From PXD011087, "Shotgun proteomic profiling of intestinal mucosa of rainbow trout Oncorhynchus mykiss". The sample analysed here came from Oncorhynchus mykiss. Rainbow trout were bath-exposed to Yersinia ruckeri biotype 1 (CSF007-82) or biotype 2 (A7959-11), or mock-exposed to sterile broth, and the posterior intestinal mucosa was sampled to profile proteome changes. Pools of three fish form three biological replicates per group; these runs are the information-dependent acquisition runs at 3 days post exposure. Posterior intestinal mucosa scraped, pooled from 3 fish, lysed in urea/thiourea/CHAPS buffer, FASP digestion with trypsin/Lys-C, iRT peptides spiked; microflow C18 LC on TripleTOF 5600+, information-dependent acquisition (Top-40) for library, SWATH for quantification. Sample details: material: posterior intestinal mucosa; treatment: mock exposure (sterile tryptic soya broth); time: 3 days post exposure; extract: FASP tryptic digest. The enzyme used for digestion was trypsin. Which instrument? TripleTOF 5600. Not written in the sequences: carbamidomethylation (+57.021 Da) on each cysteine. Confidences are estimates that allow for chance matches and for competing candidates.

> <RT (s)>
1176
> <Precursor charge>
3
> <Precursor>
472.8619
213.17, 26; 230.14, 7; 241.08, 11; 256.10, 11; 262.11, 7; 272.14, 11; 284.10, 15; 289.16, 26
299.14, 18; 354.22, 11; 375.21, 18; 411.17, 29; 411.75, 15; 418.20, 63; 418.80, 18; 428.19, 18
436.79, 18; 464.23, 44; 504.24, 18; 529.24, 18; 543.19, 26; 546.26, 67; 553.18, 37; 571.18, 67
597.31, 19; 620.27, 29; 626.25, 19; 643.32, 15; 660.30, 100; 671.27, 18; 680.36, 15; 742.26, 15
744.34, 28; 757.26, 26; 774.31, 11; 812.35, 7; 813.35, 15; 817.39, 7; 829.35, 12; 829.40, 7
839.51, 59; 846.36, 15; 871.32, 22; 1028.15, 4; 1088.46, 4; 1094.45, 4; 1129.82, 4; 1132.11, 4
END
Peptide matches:
1. HGESCWNQENR (confidence 99%)
Chemical formula: C56H81N21O21S | Mass error: +0.1 ppm | Share of listed intensity explained: 45% | Bond coverage: 5 of 10 | Species: Oncorhynchus mykiss | Observed mass: 1415.564 Da | Stretches of unproven order: H1-C5, N10-R11
Fragment assignments: {"272.14": "y2-NH3+", "289.16": "y2+", "418.20": "y3+", "529.24": "y4-NH3+", "543.19": "a5+", "546.26": "y4+", "553.18": "b5-H2O+", "571.18": "b5+", "660.30": "y5+", "757.26": "b6+", "829.35": "y6-NH3+", "871.32": "b7+"}